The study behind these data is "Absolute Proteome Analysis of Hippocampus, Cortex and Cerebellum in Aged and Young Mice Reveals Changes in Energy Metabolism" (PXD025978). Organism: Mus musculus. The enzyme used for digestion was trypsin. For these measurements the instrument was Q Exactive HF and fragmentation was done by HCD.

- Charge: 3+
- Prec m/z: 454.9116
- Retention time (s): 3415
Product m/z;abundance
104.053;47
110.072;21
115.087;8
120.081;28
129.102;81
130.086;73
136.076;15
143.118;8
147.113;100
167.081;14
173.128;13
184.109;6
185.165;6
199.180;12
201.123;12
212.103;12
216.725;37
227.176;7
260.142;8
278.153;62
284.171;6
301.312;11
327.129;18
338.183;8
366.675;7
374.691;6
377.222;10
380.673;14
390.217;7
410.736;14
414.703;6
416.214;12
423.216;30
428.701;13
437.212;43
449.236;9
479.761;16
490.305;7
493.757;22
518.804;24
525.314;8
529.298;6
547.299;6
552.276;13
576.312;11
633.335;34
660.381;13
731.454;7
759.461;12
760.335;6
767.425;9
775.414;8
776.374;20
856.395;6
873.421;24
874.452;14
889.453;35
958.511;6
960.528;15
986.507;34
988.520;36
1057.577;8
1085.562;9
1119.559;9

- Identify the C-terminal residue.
  Residue: lysine (K).

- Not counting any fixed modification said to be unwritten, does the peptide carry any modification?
  No, none.

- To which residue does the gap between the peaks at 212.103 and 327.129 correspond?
  With a residue mass of 115.027, aspartate (D) matches the gap of 115.026.

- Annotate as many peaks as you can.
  {"147.113": "y1", "278.153": "y2", "377.222": "y3", "490.305": "y4", "518.804": "y8(2+)", "576.312": "y9(2+)", "633.335": "y10(2+)", "212.103": "b2", "327.129": "b3", "760.335": "b6", "380.673": "b6(2+)", "873.421": "b7", "437.212": "b7(2+)", "986.507": "b8", "493.757": "b8(2+)", "1085.562": "b9", "129.102": "y1-H2O", "130.086": "y1-NH3", "260.142": "y2-H2O", "856.395": "b7-NH3", "428.701": "b7-NH3(2+)", "184.109": "a2", "958.511": "a8", "1057.577": "a9", "449.236": "precursor-NH3(3+)", "199.180": "LL-CO internal", "227.176": "LL internal", "547.299": "NRYL internal", "104.053": "Imm-M", "136.076": "Imm-Y"}

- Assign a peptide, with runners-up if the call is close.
  PNDNRYLLVMK
Probability correct: 0.99

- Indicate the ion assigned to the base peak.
  m/z 147.113 = y1; the last residue (K), charge 1+.

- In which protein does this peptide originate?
  Sodium/potassium-transporting ATPase subunit alpha-3 (Atp1a3, Q6PIC6), residues 488 to 498.

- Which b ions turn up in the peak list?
  b2, b3, b6, b7, b8 and b9.

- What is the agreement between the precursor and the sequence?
  Theoretical m/z = 454.9115, thus error = +0.3 ppm.